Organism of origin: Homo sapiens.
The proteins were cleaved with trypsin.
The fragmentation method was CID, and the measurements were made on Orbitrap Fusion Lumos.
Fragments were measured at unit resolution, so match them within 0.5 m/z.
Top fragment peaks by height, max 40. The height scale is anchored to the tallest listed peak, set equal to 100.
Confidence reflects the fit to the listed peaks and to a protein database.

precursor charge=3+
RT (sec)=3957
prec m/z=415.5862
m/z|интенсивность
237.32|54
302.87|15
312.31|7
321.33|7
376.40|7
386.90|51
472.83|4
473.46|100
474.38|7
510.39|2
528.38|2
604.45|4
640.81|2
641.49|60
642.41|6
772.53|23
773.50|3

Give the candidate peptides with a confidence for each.
[TMT6plex]-NPSLMPK[TMT6plex], 98%

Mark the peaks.
237.32,y2^2+
302.87,y3^2+
312.31,b4-H2O^2+
321.33,b4^2+
376.40,y1
386.90,b5^2+
473.46,y2
474.38,y2 M+1
510.39,b3-H2O
528.38,b3
604.45,y3
641.49,b4
642.41,b4 M+1
772.53,b5
773.50,b5 M+1

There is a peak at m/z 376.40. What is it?
The peak at m/z 376.40 comes from y1, that is, the last residue (K), charge 1+.

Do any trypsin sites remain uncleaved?
It has none.